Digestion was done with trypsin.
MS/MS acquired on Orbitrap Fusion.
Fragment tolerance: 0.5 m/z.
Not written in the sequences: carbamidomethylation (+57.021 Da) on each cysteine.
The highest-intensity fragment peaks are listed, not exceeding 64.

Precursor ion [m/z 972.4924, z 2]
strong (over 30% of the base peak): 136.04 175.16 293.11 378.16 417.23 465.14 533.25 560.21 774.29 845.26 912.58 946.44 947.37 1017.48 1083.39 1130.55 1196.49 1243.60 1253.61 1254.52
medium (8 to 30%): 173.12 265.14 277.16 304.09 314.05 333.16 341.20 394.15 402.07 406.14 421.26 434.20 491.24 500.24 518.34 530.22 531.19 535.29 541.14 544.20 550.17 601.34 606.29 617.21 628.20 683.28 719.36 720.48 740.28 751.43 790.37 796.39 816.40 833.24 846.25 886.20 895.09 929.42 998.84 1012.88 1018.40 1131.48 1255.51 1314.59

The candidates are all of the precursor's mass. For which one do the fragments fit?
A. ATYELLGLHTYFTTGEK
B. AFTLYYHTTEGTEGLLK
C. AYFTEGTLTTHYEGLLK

Answer: A

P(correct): 99%
Ions assigned: {"333.16": "y_3 +GEK", "434.20": "y_4 +T", "535.29": "y_5 +T", "845.26": "y_7 +YF", "946.44": "y_8 +T", "1083.39": "y_9 +H", "1196.49": "y_10 +L", "1253.61": "y_11 +G", "740.28": "y_13²⁺ +LL", "173.12": "b_2 +AT", "465.14": "b_4 +YE", "929.42": "y_8-NH3", "560.21": "b_5-H2O", "550.17": "a_5 or b_10²⁺", "136.04": "immonium Y", "846.25": "y_7 13C", "947.37": "y_8 13C"}